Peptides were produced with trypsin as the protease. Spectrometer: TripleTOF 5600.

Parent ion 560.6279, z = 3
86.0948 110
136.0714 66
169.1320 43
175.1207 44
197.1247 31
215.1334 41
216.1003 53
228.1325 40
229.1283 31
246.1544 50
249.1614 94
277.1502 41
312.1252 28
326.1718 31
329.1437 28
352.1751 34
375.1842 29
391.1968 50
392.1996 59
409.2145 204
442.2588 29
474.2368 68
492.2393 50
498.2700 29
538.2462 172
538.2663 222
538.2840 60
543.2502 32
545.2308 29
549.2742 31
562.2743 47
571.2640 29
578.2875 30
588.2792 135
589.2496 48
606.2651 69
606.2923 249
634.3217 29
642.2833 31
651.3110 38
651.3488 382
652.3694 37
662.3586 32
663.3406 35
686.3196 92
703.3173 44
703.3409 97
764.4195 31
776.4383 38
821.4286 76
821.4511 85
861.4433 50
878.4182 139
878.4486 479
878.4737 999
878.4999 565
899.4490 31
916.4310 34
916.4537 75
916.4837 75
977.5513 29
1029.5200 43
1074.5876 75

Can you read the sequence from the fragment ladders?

Precursor at m/z 560.6279 and 3+, hence neutral mass 1678.862 Da.

y ions: C-terminus first, starting mass water plus a proton (19.018):
y1 175.1207: +156.1029 = R
y2 246.1544: +71.0337 = A
y3 409.2145: +163.0601 = Y
y4 538.2663: +129.0518 = E
y5 651.3488: +113.0825 = L/I
y6 764.4195: +113.0707 = L/I
y7 821.4511: +57.0316 = G
y8 878.4737: +57.0226 = G
y9 977.5513: +99.0776 = V
y10 1074.5876: +97.0363 = P
Spacing between the final y ion and MH+: 605.28 = a gap, left open

b series from the N-terminal end, starting value H+ (1.007):
b2 277.1502: +276.1429 = possibly L/I + Y
b3 391.1968: +114.0466 = N
b4 492.2393: +101.0425 = T
b5 606.2923: +114.0530 = N
b6 703.3409: +97.0486 = P
b ion 916.4537: +213.1128 = possibly G + R, or N + V
b ion 1029.5200: +113.0663 = L/I

Sequence with mass gaps: [gap 276.1429]NTNPVGGLLEYAR. L = Leu or Ile.

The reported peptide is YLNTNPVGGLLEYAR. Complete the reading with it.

The gap of 276.1429 is YL, calculated 276.147.
Whole peptide: calculated 1678.868 Da, measured 1678.862.

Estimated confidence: confident, 99%
Interpreted peaks:
175.1207 y1 +R
246.1544 y2 +A
409.2145 y3 +Y
538.2663 y4 +E
651.3488 y5 +L
326.1718 y5 2+
764.4195 y6 +L
821.4511 y7 +G
878.4737 y8 +G
977.5513 y9 +V
1074.5876 y10 +P
277.1502 b2 +YL
391.1968 b3 +N
492.2393 b4 +T
606.2923 b5 +N
703.3409 b6 +P
916.4537 b9 +VGG
1029.5200 b10 +L
229.1283 y2-NH3
392.1996 y3-NH3
634.3217 y5-NH3
861.4433 y8-NH3
474.2368 b4-H2O
588.2792 b5-H2O
686.3196 b6-NH3
249.1614 a2
228.1325 int. LN
86.0948 immonium L/I